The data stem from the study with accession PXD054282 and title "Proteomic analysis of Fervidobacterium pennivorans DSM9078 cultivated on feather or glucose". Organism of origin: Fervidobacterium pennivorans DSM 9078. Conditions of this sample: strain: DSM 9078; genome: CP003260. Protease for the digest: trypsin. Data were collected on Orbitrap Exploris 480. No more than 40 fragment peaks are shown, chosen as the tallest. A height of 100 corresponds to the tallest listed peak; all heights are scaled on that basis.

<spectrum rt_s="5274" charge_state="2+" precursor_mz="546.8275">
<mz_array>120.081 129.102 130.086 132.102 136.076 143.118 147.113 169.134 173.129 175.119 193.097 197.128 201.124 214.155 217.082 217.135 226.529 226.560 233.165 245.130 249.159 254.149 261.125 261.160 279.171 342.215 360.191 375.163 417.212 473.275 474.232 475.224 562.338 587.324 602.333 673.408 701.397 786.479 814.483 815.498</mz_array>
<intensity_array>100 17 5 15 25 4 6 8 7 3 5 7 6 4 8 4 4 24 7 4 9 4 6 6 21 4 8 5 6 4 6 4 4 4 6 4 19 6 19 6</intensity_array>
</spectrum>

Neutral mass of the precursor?
The expression (m/z − 1.00728) × 2 evaluates to 1091.640 Da.

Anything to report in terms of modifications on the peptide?
No modifications to list.

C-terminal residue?
L/I (leucine or isoleucine).

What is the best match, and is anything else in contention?
1. KVNPYVLFL (secure)

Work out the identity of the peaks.
| m/z | ion |
|---|---|
| 120.081 | immonium F |
| 136.076 | immonium Y |
| 279.171 | y2 |
| 701.397 | b6 |
| 814.483 | b7 |
| 132.102 | y1 |
| 360.191 | int. PYV |
| 261.160 | y2-H2O |
| 602.333 | b5 |
| 474.232 | int. VNPY |
| 261.125 | int. PY |
| 473.275 | int. PYVL |
| 342.215 | b3 |
| 673.408 | a6 |

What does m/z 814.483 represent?
The peak at m/z 814.483 comes from b7, that is, the first 7 residues (KVNPYVL), charge 1+.